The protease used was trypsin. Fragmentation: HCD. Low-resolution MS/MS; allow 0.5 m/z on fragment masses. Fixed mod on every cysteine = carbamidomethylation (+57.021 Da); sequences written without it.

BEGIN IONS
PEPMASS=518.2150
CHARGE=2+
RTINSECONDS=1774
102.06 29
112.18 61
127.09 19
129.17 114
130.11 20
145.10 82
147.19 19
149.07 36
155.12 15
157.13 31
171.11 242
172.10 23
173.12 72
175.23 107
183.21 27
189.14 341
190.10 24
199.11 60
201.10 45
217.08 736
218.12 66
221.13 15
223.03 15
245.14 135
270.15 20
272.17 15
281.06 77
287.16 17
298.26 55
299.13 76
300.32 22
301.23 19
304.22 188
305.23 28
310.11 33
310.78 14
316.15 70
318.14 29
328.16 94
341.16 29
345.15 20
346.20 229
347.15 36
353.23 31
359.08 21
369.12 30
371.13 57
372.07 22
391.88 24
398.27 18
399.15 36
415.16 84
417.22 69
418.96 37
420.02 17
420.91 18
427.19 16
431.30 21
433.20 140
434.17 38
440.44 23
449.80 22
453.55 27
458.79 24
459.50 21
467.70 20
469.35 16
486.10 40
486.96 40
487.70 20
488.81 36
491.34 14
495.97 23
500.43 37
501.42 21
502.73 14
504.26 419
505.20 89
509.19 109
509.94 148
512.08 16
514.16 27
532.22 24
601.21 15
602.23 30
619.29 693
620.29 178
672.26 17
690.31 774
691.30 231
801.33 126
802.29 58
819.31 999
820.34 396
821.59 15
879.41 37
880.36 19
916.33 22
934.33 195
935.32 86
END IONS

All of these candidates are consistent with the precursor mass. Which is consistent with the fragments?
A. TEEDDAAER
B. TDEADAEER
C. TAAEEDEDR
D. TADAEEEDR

B - TDEADAEER. Ion types: b and y; matched: 5 for A, 14 for B, 5 for C and 7 for D.

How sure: almost certain
What each peak is: {"y1+": 175.23, "y2+": 304.22, "y3+": 433.20, "y4+": 504.26, "y5+": 619.29, "y5++": 310.11, "y6+": 690.31, "y7+": 819.31, "y8+": 934.33, "y8++": 467.70, "b2+": 217.08, "b3+": 346.20, "b4+": 417.22, "b5+": 532.22, "y1-H2O+": 157.13, "y3-H2O+": 415.16, "y5-NH3+": 602.23, "y7-H2O+": 801.33, "y8-H2O+": 916.33, "b2-H2O+": 199.11, "b3-H2O+": 328.16, "b4-H2O+": 399.15, "b5-H2O+": 514.16, "a2+": 189.14, "a3+": 318.14, "precursor-H2O++": 509.19, "y3+ 13C": 434.17, "y4+ 13C": 505.20, "y5+ 13C": 620.29, "y6+ 13C": 691.30, "y7+ 13C": 820.34, "y8+ 13C": 935.32}